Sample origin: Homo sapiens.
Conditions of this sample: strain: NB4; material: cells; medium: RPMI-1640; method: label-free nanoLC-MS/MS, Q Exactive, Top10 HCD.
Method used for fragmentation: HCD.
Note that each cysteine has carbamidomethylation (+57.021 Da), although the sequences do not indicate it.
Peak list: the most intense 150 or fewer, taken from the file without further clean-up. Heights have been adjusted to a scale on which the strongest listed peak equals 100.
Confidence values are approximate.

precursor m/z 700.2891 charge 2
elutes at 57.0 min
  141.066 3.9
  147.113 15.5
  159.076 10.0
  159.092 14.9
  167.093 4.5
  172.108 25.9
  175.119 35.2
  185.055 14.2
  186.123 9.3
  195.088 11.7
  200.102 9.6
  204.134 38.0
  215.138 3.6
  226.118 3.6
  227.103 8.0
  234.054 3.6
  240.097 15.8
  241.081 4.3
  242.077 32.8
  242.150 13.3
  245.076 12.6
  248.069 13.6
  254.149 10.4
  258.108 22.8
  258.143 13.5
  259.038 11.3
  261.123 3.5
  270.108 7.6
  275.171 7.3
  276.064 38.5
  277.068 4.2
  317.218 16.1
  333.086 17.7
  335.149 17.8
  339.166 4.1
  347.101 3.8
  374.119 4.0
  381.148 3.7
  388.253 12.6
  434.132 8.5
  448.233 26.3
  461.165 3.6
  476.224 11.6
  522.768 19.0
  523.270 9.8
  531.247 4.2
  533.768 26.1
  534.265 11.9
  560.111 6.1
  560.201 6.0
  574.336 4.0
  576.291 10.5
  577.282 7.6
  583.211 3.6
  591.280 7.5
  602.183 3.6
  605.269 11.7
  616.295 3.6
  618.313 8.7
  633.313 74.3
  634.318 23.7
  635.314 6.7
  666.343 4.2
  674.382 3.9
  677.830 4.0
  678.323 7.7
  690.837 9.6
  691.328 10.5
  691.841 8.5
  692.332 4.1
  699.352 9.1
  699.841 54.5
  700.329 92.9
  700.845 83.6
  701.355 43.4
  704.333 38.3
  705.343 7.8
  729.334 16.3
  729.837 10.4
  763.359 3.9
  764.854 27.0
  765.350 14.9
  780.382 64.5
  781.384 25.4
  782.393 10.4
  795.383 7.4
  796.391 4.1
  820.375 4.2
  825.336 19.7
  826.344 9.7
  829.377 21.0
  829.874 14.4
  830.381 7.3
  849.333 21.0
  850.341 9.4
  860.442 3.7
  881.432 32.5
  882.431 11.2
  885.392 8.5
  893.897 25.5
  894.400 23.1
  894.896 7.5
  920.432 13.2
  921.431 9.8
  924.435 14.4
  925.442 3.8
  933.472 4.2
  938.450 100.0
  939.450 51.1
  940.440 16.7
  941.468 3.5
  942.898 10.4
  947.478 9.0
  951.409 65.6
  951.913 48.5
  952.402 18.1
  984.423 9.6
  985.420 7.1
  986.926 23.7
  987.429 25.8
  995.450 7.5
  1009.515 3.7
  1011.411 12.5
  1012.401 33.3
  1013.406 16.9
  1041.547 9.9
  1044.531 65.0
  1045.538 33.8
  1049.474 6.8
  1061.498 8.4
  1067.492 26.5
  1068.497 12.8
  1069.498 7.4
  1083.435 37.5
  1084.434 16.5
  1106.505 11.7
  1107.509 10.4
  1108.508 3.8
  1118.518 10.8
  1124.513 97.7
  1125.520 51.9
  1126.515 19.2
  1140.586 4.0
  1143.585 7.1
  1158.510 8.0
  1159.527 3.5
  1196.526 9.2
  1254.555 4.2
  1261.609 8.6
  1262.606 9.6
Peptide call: DCGEGTFGQLCR
Certainty: 0.99
Other candidates: none found
PTMs: only the fixed ones
Formula: C55H86N18O21S2
Bond coverage: 10 of 11
From protein: Zinc phosphodiesterase ELAC protein 2 (ELAC2, Q9BQ52)
Residues: 515-526
Peak assignments: y1 (175.12), a2 (248.07), b2 (276.06), b2+i (277.07), b3 (333.09), y2 (335.15), int. CGE (347.10), y3 (448.23), y4 (576.29), b6-H2O (602.18), y5 (633.31), y5+i (634.32), y6-NH3 (763.36), y6 (780.38), y6+i (781.38), y6+2i (782.39), y7 (881.43), y7+i (882.43), y8-H2O (920.43), y8-H2O+i (921.43), y8 (938.45), y8+i (939.45), y9-H2O (1049.47), y9 (1067.49), y9+i (1068.50), y9+2i (1069.50), y10-H2O (1106.51), y10-H2O+i (1107.51), y10-H2O+2i (1108.51), y10 (1124.51), y10+i (1125.52), y10+2i (1126.52)